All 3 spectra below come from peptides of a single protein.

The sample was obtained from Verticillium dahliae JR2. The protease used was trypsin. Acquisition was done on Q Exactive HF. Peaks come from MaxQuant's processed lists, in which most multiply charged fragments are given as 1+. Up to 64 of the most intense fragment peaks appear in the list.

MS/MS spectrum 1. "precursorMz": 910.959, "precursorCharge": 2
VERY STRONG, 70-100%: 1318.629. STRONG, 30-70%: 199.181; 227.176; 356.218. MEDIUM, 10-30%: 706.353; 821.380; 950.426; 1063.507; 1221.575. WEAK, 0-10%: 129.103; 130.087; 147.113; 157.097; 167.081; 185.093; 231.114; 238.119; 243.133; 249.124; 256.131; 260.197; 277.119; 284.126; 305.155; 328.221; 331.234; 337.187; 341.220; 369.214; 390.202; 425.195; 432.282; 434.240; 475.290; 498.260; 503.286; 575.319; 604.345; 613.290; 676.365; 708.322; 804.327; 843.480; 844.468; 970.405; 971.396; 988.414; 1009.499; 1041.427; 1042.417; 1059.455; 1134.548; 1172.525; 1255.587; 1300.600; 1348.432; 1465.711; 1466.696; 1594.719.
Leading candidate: LLEFPSALEDC(+57.02)NTAIK
ID confidence: 0.99
Explained peaks: y(1)-H2O = 129.103, y(1)-NH3 = 130.087, y(1) = 147.113, int(PS-CO) = 157.097, int(PS-H2O) = 167.081, int(PS) = 185.093, a(2) = 199.181, b(2) = 227.176, int(PSA-H2O) = 238.119, int(LE) = 243.133, int(EF-CO) = 249.124, int(PSA) = 256.131, y(2) = 260.197, int(EF) = 277.119, a(3) = 328.221, y(3) = 331.234, b(3) = 356.218, int(PSAL) = 369.214, int(LEF) = 390.202, y(4) = 432.282, a(4) = 475.290, b(4) = 503.286, y(6) = 706.353, y(7) = 821.380, y(8) = 950.426, y(9) = 1063.507, y(10) = 1134.548, y(11) = 1221.575, y(12) = 1318.629, y(13) = 1465.711

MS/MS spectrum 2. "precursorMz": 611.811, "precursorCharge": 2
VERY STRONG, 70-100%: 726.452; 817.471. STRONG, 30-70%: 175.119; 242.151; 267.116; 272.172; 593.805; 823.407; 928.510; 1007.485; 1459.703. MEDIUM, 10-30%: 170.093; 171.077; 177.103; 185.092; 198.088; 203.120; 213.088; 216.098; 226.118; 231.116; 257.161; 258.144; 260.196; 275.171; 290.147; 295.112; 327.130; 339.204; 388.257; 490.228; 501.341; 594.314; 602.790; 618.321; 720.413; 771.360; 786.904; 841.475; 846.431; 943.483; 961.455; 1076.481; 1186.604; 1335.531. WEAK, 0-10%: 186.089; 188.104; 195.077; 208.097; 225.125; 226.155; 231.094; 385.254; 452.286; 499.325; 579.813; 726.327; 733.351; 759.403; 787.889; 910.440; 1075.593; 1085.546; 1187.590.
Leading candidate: M(+15.99)FSDPQLIQK
ID confidence: 0.99
Explained peaks: y(2)-H2O = 257.161, y(2)-NH3 = 258.144, a(2) = 267.116, y(2) = 275.171, b(2) = 295.112, int(PQL) = 339.204, y(3) = 388.257, int(PQLI) = 452.286, y(4) = 501.341, precursor-CH4SO²⁺ = 579.813, y(6) = 726.452, y(7) = 841.475, y(8) = 928.510, y(9) = 1075.593

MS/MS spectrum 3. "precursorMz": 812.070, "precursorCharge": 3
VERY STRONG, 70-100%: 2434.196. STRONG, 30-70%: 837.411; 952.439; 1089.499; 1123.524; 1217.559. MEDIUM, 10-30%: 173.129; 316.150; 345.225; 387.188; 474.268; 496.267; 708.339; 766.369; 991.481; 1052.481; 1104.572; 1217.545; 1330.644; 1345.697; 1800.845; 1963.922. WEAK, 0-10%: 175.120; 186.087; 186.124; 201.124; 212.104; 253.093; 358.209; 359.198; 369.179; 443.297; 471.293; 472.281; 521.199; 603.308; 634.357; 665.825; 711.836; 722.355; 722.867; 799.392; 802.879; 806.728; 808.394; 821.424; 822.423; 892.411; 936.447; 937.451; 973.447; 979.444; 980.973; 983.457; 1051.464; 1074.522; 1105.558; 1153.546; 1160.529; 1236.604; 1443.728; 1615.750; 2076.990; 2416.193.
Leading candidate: KGTALYGQGDLLGAHDAYEEGLR
ID confidence: 0.99
Explained peaks: y(1) = 175.120, int(GQ) = 186.087, b(2) = 186.124, int(HD) = 253.093, y(3) = 345.225, b(4) = 358.209, a(5) = 443.297, b(5) = 471.293, y(4) = 474.268, y(5) = 603.308, b(6) = 634.357, y(12)²⁺ = 665.825, y(13)²⁺ = 722.355, y(6) = 766.369, b(16)²⁺ = 799.392, y(15)²⁺ = 808.394, y(7) = 837.411, y(17)-NH3²⁺ = 892.411, y(8) = 952.439, y(18)-H2O²⁺ = 973.447, b(19)²⁺ = 980.973, b(10) = 991.481, y(20)²⁺ = 1074.522, y(9) = 1089.499, b(11) = 1104.572, y(22)²⁺ = 1153.546, y(10) = 1160.529, y(11) = 1217.559, y(12) = 1330.644, b(14) = 1345.697, y(13) = 1443.728, y(15) = 1615.750, y(17) = 1800.845, y(18) = 1963.922, y(19) = 2076.990, precursor = 2434.196

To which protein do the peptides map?
STI1 domain-containing protein (BJF96_g9530, A0A2J8DBF0).

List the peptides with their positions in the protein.
KGTALYGQGDLLGAHDAYEEGLR (78-100), MFSDPQLIQK (137-146), LLEFPSALEDCNTAIK (439-454).

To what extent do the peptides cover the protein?
Coverage 8% (49/584 residues).